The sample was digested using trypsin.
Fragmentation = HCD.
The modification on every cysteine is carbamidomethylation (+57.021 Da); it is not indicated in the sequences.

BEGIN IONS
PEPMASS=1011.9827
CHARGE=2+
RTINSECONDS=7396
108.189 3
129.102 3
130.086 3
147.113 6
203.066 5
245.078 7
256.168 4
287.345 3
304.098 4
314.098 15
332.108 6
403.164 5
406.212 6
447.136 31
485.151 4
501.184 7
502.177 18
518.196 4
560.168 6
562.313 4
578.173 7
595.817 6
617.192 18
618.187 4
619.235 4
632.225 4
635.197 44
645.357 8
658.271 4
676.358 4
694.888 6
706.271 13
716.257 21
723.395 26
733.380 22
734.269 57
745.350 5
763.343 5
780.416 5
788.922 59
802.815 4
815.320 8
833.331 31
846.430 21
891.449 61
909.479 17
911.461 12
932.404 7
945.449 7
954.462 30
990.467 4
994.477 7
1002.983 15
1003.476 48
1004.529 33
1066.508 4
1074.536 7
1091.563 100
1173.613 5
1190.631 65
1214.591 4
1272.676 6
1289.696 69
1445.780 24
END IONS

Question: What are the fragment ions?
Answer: y1+ = 147.113, y3+ = 406.212, y4+ = 562.313, y5+ = 676.358, y6+ = 733.380, y8+ = 891.449, y9+ = 1004.529, y10+ = 1091.563, y11+ = 1190.631, y11++ = 595.817, y12+ = 1289.696, y12++ = 645.357, y13++ = 694.888, y14+ = 1445.780, y14++ = 723.395, y15++ = 788.922, y16++ = 846.430, y18++ = 954.462, b2+ = 203.066, b3+ = 332.108, b4+ = 447.136, b5+ = 578.173, b6+ = 635.197, b7+ = 734.269, b8+ = 833.331, b9+ = 932.404, y1-H2O+ = 129.102, y1-NH3+ = 130.086, y10-NH3+ = 1074.536, y11-NH3+ = 1173.613, y12-NH3+ = 1272.676, y15-NH3++ = 780.416, y18-H2O++ = 945.449, b3-H2O+ = 314.098, b5-H2O+ = 560.168, b6-H2O+ = 617.192, b7-H2O+ = 716.257, b8-H2O+ = 815.320, a7+ = 706.271, precursor-H2O++ = 1002.983, precursor-NH3++ = 1003.476, int. ED = 245.078, int. GVV = 256.168, int. DMG = 304.098, int. DMGV = 403.164

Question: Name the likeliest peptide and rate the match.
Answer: DSEDMGVVVSLGTGNRCVK
Assignment confidence: 99%